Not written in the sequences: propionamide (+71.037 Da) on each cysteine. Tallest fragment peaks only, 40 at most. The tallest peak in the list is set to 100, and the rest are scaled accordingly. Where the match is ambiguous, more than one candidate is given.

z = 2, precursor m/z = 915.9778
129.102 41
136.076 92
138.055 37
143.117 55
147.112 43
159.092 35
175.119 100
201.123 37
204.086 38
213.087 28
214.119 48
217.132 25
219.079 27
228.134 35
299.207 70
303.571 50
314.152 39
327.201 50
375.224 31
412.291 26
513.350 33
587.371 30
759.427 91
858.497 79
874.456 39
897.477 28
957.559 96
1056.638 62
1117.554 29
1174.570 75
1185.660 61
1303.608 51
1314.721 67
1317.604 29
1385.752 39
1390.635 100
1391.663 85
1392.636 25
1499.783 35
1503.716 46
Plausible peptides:
* MSINAEEVVVGDLVEVK, very high
Mods: none
Formula: C79H135N19O28S
Precursor mass error: -1.9 ppm
Cleavages seen: 12 of 16
Protein match: Sodium/potassium-transporting ATPase subunit alpha-1 (ATP1A1, Q08DA1)
Measured neutral mass: 1829.941 Da
Stretches of unproven order: M1-S2, G11-D12, L13-V14, E15-V16
Marked peaks: y1-H2O (129.10); y1 (147.11); b2 (219.08); b3-H2O (314.15); y3 (375.22); y5 (587.37); y7 (759.43); y8 (858.50); y9 (957.56); y10 (1056.64); y11 (1185.66); y12 (1314.72); y13 (1385.75); y14 (1499.78)

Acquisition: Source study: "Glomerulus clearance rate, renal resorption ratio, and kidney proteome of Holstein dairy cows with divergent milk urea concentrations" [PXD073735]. The analysed material came from Bos taurus. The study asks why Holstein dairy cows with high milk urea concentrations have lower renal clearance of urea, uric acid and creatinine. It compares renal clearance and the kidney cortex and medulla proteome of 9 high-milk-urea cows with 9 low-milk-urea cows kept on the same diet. Sample conditions: strain: German Holstein; material: kidney cortex and medulla; medium: total mixed ration, 15% crude protein. Proteins were proteolysed with trypsin. Instrument used: Q Exactive HF.